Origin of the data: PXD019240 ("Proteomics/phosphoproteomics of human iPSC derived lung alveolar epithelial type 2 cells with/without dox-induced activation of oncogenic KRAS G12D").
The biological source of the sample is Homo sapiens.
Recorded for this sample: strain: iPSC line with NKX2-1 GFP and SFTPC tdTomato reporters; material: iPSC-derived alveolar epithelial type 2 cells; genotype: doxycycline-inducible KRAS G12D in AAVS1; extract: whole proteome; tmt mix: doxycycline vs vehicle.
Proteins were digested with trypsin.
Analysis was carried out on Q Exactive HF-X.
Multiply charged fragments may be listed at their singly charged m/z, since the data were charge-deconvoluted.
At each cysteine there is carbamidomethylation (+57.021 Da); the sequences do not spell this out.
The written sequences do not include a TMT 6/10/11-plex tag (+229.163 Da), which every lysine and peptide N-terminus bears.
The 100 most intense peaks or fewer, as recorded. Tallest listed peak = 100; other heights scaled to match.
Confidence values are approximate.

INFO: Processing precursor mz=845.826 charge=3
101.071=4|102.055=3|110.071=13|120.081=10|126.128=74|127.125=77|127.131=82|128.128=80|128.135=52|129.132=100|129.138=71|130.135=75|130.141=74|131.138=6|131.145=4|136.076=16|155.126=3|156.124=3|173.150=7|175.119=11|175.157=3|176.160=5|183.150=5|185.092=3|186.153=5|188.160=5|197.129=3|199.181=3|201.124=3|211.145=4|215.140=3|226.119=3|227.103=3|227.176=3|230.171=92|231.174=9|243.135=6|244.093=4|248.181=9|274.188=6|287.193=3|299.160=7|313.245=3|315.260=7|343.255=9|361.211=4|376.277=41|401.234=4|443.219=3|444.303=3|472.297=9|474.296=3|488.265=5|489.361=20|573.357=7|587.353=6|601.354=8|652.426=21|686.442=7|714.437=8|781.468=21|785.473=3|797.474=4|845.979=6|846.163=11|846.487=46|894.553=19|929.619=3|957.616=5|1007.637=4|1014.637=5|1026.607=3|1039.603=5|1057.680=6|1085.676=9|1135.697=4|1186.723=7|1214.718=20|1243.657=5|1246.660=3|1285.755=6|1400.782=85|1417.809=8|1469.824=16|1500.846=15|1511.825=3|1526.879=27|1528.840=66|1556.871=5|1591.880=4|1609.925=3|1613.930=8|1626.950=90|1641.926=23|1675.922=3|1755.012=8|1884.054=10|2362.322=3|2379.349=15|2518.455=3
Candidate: LEQKGAEADQIIEYLK
How sure: 0.99
Theoretical neutral mass: 2534.4564 Da | Matched intensity: 75% | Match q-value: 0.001 | Protein: Aminoacyl tRNA synthase complex-interacting multifunctional protein 1 (AIMP1, Q12904) | Organism: Homo sapiens | Precursor neutral mass: 2534.456 Da | Order taken from the database: Q3-K4
Peak annotations:
imm Q 101.071
imm E 102.055
reporter ion 126.128
reporter ion 127.125
reporter ion 127.131
reporter ion 128.128
reporter ion 128.135
reporter ion 129.132
reporter ion 129.138
reporter ion 130.135
reporter ion 130.141
reporter ion 131.138
reporter ion 131.145
imm Y 136.076
II-CO internal 199.181
IE-CO internal 215.140
II internal 227.176
intact tag 230.171
intact tag+i 231.174
IE internal 243.135
DQ internal 244.093
a1 315.260
b1 343.255
y1 376.277
a2 444.303
b2 472.297
y2 489.361
y3 652.426
y4 781.468
y5 894.553
a4 929.619
b4 957.616
y6 1007.637
b5 1014.637
a6 1057.680
b6 1085.676
y7 1135.697
a7 1186.723
b7 1214.718
b8 1285.755
b9 1400.782
a10 1500.846
b10-NH3 1511.825
b10 1528.840
a11 1613.930
b11 1641.926
b12 1755.012
b13 1884.054